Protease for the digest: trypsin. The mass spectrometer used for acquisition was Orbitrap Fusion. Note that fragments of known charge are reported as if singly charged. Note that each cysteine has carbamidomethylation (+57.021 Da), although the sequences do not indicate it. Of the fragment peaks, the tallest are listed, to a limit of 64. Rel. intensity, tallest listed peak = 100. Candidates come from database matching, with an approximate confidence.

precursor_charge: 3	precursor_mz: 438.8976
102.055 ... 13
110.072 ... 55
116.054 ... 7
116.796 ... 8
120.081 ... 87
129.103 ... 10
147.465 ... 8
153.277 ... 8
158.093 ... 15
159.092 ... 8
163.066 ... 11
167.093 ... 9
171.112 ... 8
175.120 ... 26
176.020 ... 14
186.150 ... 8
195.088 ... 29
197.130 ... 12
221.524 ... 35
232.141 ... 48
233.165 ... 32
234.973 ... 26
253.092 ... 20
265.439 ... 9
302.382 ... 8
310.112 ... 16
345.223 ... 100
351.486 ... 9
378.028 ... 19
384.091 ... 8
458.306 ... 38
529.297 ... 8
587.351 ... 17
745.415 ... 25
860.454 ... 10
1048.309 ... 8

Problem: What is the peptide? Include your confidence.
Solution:
- LFGHDASEILGR (0.99)

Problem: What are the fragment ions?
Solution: 102.055: imm. E | 110.072: imm. H | 120.081: imm. F | 158.093: y1-NH3 | 167.093: internal-GH-CO | 171.112: internal-LG | 175.120: y1 | 195.088: internal-GH | 232.141: y2 | 233.165: a2 | 253.092: internal-HD | 310.112: internal-GHD | 345.223: y3 | 458.306: y4 | 587.351: y5 | 745.415: y7 | 860.454: y8

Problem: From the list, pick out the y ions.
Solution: y1, y2, y3, y4, y5, y7 and y8.

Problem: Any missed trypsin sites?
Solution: No site was missed.